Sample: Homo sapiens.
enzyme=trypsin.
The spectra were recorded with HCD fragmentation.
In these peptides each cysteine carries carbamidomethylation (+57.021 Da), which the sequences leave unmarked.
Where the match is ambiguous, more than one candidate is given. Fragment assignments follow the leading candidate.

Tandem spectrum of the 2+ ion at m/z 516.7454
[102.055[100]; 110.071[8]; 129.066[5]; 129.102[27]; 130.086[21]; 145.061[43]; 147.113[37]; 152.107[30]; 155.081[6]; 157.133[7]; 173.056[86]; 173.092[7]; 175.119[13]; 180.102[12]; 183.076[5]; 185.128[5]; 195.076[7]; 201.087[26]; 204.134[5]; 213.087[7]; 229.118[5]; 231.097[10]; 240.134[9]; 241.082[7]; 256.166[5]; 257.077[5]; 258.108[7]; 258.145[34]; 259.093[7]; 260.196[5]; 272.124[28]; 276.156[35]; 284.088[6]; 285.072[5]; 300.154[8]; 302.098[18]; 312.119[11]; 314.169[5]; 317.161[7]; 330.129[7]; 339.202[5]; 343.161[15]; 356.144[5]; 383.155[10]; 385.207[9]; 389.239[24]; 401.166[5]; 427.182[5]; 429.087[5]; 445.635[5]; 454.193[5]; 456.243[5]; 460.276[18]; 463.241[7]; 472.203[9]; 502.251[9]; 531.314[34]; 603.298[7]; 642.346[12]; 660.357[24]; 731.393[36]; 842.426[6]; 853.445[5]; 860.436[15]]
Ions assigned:
immonium E 102.055
y_1-H2O+ 129.102
y_1-NH3+ 130.086
a_1+ 145.061
y_1+ 147.113
internal-AL-CO 157.133
b_1+ 173.056
internal-EA-CO 173.092
internal-EA-H2O 183.076
internal-AL 185.128
internal-EA 201.087
internal-AAL 256.166
y_2-H2O+ 258.145
internal-AEA 272.124
y_2+ 276.156
b_2-H2O+ 284.088
b_2+ 302.098
internal-EAE-H2O 312.119
internal-ALE 314.169
internal-EAE 330.129
internal-AEAA 343.161
internal-EAAL 385.207
y_3+ 389.239
internal-EAEA 401.166
y_4+ 460.276
y_5+ 531.314
y_6-H2O+ 642.346
y_6+ 660.357
y_7+ 731.393
y_8-H2O+ 842.426
y_8+ 860.436
Peptide: (carb)-EEAEAALEK (0.99)
Modifications: carbamylation on the N-terminus
Chemical formula: C42H69N11O19
Matched intensity: 74%
Precursor neutral mass: 1031.476 Da